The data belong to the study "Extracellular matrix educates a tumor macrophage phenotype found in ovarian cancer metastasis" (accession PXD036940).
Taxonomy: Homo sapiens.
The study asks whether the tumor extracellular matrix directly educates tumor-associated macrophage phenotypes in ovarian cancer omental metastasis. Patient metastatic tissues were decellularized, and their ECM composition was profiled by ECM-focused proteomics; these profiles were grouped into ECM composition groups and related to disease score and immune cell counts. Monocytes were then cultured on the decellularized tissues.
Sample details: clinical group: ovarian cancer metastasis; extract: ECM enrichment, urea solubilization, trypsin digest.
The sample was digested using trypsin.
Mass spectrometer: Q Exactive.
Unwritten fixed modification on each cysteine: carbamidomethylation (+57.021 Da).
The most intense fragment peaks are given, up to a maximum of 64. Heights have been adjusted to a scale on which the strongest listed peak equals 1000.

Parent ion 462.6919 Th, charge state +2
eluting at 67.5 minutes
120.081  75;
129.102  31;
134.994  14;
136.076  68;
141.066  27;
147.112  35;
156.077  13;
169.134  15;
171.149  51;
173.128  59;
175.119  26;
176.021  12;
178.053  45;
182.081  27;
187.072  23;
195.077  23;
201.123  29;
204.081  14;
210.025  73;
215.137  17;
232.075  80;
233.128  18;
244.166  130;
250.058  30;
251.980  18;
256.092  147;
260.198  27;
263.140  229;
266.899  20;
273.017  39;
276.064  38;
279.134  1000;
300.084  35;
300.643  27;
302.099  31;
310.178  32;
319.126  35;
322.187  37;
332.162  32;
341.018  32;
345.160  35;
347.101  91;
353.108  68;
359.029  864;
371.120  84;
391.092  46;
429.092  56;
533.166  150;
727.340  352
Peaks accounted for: 136.076 Y immonium, 182.081 y1, 187.072 b2, 279.134 y2, 302.099 b3, 345.160 CAL internal, 347.101 DCA internal, 391.092 DDC internal, 533.166 b5
First choice: ADDCALPY [probable]
Modified residues: only the fixed ones | Calculated monoisotopic mass: 923.3695 Da | Matched intensity: 33% | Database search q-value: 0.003 | Species: Homo sapiens | Precursor neutral mass: 923.369 Da | Specificity: one end was not made by the enzyme